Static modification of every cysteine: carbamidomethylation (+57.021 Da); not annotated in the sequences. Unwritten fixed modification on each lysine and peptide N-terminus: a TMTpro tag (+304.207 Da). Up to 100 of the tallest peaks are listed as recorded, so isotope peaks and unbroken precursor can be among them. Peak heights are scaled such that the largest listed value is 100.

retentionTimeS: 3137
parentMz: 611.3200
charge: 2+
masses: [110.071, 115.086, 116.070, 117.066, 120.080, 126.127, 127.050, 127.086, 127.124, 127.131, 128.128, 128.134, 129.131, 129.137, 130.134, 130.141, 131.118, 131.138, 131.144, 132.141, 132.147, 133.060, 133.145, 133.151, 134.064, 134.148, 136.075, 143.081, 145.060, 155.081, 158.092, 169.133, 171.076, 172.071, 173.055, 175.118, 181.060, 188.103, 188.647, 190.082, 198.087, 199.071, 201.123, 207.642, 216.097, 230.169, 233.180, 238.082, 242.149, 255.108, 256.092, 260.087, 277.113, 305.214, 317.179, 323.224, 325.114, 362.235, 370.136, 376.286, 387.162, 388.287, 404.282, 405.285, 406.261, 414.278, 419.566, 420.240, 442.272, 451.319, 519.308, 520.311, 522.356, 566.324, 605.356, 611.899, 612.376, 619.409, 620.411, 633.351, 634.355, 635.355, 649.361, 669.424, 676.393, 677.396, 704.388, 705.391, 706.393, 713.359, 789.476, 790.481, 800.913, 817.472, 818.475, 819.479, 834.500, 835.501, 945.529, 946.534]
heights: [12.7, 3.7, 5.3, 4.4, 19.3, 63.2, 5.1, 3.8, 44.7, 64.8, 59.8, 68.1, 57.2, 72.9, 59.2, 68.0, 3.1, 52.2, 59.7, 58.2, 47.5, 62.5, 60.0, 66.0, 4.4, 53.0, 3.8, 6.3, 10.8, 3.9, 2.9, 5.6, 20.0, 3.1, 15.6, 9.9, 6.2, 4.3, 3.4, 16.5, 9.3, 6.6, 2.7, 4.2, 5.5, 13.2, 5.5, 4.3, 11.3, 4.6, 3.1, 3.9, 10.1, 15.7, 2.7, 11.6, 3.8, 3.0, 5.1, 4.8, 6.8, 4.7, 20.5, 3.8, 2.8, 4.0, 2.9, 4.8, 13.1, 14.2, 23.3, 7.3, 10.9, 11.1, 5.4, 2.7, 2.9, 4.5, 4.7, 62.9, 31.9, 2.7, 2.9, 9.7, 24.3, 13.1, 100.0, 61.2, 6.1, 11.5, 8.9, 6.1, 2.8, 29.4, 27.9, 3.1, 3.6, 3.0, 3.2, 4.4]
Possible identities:
1. VDNALQSGN (confident, 99%)
Matched intensity: 81%; Backbone bonds with an ion: 7 of 8; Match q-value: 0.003
Peaks accounted for: 190.082 y2+ | 277.113 y3+ | 404.282 b1+ | 519.308 b2+ | 633.351 b3+ | 704.388 b4+ | 817.472 b5+ | 945.529 b6+ | 172.071 y2-H2O+ | 173.055 y2-NH3+ | 260.087 y3-NH3+ | 387.162 y4-H2O+ | 376.286 a1+ | 605.356 a3+ | 676.393 a4+ | 789.476 a5+ | 117.066 internal SG-CO | 127.050 internal SG-H2O | 145.060 internal SG | 188.103 internal QS-CO | 198.087 internal QS-H2O | 216.097 internal QS | 242.149 internal LQ | 305.214 whole tag | 126.127 reporter ion | 127.124 reporter ion | 127.131 reporter ion | 128.128 reporter ion | 128.134 reporter ion | 129.131 reporter ion | 129.137 reporter ion | 130.134 reporter ion | 130.141 reporter ion | 131.138 reporter ion | 131.144 reporter ion | 132.141 reporter ion | 132.147 reporter ion | 133.145 reporter ion | 133.151 reporter ion | 134.148 reporter ion | 405.285 b1+ 13C | 520.311 b2+ 13C | 634.355 b3+ 13C | 635.355 b3+ 13C2 | 677.396 a4+ 13C | 705.391 b4+ 13C | 706.393 b4+ 13C2 | 790.481 a5+ 13C | 818.475 b5+ 13C | 819.479 b5+ 13C2

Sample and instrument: The origin of the sample is Homo sapiens. The protease here was trypsin. Spectra were acquired by HCD fragmentation; the instrument was Orbitrap Exploris 480.